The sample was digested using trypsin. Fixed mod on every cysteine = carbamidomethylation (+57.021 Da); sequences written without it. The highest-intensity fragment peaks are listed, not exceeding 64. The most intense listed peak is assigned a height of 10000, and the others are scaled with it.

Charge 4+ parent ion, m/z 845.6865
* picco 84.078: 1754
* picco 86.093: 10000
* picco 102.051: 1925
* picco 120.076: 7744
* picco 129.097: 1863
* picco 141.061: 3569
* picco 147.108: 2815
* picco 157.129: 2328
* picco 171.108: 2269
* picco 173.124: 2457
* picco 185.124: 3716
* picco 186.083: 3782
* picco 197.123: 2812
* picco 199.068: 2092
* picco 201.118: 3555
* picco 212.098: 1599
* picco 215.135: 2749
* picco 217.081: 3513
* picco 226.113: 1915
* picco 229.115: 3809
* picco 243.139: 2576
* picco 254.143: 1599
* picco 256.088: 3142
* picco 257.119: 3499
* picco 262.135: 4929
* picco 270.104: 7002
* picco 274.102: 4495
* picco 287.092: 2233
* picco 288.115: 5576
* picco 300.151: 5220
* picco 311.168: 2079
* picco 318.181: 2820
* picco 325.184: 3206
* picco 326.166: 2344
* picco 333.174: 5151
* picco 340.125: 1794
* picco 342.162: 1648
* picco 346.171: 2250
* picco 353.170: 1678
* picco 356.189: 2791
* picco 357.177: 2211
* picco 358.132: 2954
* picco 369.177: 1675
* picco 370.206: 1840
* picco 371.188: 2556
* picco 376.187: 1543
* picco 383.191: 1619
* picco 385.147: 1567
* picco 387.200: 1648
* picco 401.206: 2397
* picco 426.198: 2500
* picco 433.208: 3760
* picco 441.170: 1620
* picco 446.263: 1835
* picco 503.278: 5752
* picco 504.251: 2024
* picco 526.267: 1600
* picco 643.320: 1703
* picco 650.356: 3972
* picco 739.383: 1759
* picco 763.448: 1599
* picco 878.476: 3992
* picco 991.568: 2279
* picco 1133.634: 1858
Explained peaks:
y1: 147.11
y2: 262.14
y3: 333.17
y4: 446.26
y5: 503.28
y6: 650.36
y7: 763.45
y8: 878.48
y9: 991.57
y11: 1133.63
b3: 288.12
b4: 401.21
y5-H2O^2: 243.14
b2-H2O: 141.06
b3-H2O: 270.10
b4-H2O: 383.19
b8-NH3: 739.38
int. ADS: 274.10
int. IAD: 300.15
int. LFG: 318.18
int. VANA: 356.19
int. GIAD: 357.18
int. ANAI: 370.21
int. DLF: 376.19
int. DLFG: 433.21
Possible peptides: {"GTEIVANAIADSEGFSIAGGGDTLAAIDLFGIADK": "high"}
Chemical formula: C148H235N37O53
Monoisotopic mass: 3378.6831 Da
Precursor mass error: +10.0 ppm
Cleavages seen: 12 of 34
Residues whose order the peaks leave open: G1-E3, V5-L24